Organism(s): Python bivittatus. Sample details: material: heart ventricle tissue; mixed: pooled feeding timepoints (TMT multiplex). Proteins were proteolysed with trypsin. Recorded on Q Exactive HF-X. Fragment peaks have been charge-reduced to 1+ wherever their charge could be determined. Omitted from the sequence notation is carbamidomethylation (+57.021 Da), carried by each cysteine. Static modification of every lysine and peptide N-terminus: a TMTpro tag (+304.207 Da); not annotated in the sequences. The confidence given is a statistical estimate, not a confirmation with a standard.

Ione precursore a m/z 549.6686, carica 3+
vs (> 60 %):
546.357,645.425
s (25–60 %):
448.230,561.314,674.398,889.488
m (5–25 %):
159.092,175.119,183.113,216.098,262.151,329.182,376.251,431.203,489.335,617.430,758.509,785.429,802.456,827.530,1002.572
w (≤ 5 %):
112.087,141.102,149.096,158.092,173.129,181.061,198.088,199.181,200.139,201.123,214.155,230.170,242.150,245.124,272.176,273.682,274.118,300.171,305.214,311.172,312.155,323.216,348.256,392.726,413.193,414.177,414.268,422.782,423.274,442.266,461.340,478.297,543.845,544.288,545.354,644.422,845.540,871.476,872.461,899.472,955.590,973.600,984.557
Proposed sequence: ALGVLSQLIWSR (confidence 99%)
Chemical formula: C70[13C]7H128N18[15N]2O19; Monoisotopic mass: 1645.9840 Da; Precursor mass error: -0.0 ppm; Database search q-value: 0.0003; From protein: Citrate synthase (CS, A0A9F2Q3X3); Protein positions: 432-443; Protein's organism: Python bivittatus; Order taken from the database: none
Labelled peaks: 112.087 imm R-NH3, 158.092 y1-NH3, 159.092 imm W, 173.129 internal-LS-CO, 175.119 y1, 183.113 internal-LS-H2O, 198.088 internal-SQ-H2O, 201.123 internal-LS, 214.155 internal-QL-CO, 216.098 internal-SQ, 242.150 internal-QL, 245.124 y2-NH3, 262.151 y2, 272.176 internal-IW-CO, 274.118 internal-WS, 300.171 internal-IW, 305.214 intact tag, 311.172 internal-LSQ-H2O, 329.182 internal-LSQ, 348.256 a1, 376.251 b1, 392.726 y6-H2O²⁺, 431.203 y3-NH3, 442.266 internal-LSQL, 448.230 y3, 461.340 a2, 489.335 b2, 544.288 y4-NH3, 546.357 b3, 561.314 y4, 617.430 a4, 645.425 b4, 674.398 y5, 758.509 b5, 785.429 y6-NH3, 802.456 y6, 827.530 b6-H2O, 845.540 b6, 871.476 y7-H2O, 872.461 y7-NH3, 889.488 y7, 955.590 b7-H2O, 973.600 b7, 984.557 y8-H2O, 1002.572 y8